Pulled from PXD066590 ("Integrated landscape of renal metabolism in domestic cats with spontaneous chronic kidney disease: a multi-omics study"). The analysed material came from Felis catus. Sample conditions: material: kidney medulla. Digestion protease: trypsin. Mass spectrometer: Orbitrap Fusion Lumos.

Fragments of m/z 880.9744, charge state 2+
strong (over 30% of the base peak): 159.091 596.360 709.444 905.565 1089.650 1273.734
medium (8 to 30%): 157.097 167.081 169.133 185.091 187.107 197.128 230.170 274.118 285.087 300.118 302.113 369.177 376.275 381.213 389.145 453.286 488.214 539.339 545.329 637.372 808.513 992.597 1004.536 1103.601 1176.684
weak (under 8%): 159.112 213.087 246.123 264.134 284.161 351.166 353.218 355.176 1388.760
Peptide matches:
1. VSWDPSPSPVLGYK[TMT6plex] - 99%
Calculated mass: 1759.9348 Da
Precursor mass error: -0.3 ppm
Bonds covered: 12 of 13
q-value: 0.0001
Residues whose order the peaks leave open: V1-S2
Labelled peaks: 157.097 = int. PS-CO, 159.091 = Imm-W, 159.112 = a2, 167.081 = int. PS-H2O, 169.133 = int. PV-CO, 185.091 = int. PS, 187.107 = b2, 197.128 = int. PV, 213.087 = int. DP, 230.170 = cleaved tag, 246.123 = int. SW-CO, 274.118 = int. SW, 284.161 = int. SPV, 300.118 = int. DPS, 302.113 = int. WD, 355.176 = b3-H2O, 369.177 = int. PSPS, 376.275 = y1, 381.213 = int. PSPV, 389.145 = int. SWD, 488.214 = b4, 539.339 = y2, 545.329 = y8++, 596.360 = y3, 637.372 = y10++, 709.444 = y4, 808.513 = y5, 905.565 = y6, 992.597 = y7, 1089.650 = y8, 1176.684 = y9, 1273.734 = y10, 1388.760 = y11